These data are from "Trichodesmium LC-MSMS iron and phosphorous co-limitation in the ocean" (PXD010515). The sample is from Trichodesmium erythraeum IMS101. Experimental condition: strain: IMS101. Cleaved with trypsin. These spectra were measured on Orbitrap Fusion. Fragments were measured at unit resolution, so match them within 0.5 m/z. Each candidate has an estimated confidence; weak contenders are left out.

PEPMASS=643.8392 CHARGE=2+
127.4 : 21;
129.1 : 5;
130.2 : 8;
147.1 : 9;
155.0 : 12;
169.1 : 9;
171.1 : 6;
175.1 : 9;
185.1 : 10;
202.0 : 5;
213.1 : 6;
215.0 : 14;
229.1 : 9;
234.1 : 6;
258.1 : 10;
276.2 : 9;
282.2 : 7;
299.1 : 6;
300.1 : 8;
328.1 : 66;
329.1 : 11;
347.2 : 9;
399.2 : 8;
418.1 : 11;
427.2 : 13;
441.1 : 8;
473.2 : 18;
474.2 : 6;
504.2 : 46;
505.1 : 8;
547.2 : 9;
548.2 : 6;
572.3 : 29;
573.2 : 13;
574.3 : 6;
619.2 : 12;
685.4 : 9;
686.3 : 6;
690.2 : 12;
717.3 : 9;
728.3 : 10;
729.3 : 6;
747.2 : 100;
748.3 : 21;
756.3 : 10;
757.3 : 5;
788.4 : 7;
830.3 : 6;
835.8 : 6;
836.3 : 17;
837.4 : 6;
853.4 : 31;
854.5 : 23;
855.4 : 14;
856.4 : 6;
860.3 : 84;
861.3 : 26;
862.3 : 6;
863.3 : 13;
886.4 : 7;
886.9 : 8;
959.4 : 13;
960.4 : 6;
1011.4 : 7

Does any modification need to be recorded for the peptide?
None.

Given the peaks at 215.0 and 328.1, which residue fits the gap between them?
The spacing of 113.1 matches leucine or isoleucine (L/I), whose residue mass is 113.1.

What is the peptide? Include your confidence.
VDLVIGADGANSR, 99%

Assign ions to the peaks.
y1 (175.1), b2 (215.0), a3 (300.1), b3 (328.1), a4 (399.2), b4 (427.2), y5 (504.2), y5 isotope (505.1), y6 (619.2), y7 (690.2), y8 (747.2), y8 isotope (748.3), y9 (860.3), y9 isotope (861.3), y10 (959.4), y10 isotope (960.4)

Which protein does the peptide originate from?
Geranylgeranyl reductase (Tery_1823, Q114J4), residues 150 to 162.

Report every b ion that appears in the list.
b2, b3 and b4.

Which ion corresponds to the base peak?
That peak, m/z 747.2, is y8: the last 8 residues (GADGANSR), charge 1+.

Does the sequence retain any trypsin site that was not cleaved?
No.